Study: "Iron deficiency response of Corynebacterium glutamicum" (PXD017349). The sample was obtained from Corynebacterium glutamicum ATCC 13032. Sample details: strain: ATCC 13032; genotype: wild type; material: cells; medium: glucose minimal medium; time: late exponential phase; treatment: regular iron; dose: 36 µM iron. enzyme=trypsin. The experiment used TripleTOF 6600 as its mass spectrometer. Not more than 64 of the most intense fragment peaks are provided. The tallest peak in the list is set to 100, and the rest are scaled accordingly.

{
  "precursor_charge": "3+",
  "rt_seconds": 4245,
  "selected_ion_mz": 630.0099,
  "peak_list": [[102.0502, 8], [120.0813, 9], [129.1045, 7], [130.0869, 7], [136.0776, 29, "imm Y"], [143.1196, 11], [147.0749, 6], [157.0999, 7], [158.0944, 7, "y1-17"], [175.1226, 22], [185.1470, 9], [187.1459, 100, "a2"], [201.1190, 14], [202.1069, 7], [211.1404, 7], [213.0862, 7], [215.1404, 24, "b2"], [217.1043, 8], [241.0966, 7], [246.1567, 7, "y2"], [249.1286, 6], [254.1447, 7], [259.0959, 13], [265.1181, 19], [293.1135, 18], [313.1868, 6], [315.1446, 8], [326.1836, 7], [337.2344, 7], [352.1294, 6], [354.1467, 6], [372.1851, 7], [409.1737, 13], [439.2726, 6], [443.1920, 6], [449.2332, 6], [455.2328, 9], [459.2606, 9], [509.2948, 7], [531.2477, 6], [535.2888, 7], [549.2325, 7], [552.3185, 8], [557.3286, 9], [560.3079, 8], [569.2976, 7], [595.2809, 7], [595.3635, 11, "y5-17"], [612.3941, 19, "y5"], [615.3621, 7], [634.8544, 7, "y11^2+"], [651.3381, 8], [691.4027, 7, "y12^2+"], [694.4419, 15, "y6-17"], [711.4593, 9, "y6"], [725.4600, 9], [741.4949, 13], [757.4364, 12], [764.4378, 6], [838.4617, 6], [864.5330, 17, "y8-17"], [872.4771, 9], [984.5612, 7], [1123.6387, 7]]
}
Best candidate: TIYELEEEGIVPLRAR
Estimated probability: 0.90
PTMs: none
Chemical formula: C84H138N22O27
Calculated mass: 1887.0102 Da
Precursor error: -1.2 ppm
Bond coverage: 6 of 15
Residues the ladder does not order: T1-I2, Y3-E4, E6-I10, P12-R14, A15-R16